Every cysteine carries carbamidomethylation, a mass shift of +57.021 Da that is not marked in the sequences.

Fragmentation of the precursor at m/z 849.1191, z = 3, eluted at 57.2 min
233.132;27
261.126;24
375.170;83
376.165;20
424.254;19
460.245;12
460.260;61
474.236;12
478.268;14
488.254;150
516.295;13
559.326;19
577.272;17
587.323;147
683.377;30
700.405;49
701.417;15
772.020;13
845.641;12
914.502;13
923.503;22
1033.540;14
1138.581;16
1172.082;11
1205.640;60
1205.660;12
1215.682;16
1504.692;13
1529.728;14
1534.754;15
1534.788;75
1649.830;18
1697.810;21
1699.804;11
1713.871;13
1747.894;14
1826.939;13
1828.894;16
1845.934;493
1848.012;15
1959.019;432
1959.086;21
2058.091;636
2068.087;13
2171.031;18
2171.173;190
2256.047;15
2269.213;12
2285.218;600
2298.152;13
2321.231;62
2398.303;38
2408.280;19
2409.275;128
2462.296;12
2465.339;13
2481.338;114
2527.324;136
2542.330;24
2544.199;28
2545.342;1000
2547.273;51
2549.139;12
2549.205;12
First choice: M[Oxidation]INIVLPVDFGDRSEQLVDAAVK
ID confidence: strong
Next best: none close
Modifications: oxidation on M1; Elemental formula: C112H185N29O36S; Theoretical neutral mass: 2544.3258 Da; Precursor mass error: +3.8 ppm; Intensity explained: 78%; Bond coverage: 7 of 22; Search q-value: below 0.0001; Protein match: Universal stress protein (D1631_06510, A0A3M7L8Y3); Position in protein: 1-23; Species: Chryseobacterium nematophagum; Neutral mass: 2544.335 Da; Stretches of unproven order: P7-D9, F10-K23
Fragment assignments: 233.13: a2; 261.13: b2; 375.17: b3; 424.25: b4-CH4SO; 460.26: a4; 488.25: b4; 559.33: a5; 587.32: b5; 683.38: b6-NH3; 700.41: b6; 1534.79: y14; 1828.89: y17-NH3; 1845.93: y17; 1959.02: y18; 2058.09: y19; 2171.17: y20; 2285.22: y21; 2398.30: y22; 2545.34: precursor

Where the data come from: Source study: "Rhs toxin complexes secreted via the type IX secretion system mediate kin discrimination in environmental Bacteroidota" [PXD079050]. Sample species: Chryseobacterium nematophagum. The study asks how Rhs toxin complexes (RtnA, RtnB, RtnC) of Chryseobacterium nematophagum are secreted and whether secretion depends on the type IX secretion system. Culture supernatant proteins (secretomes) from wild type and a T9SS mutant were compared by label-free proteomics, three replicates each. Sample details: material: culture supernatant (secreted proteins); time: overnight culture; extract: TCA precipitation. Digested with trypsin. The spectra were recorded on timsTOF HT.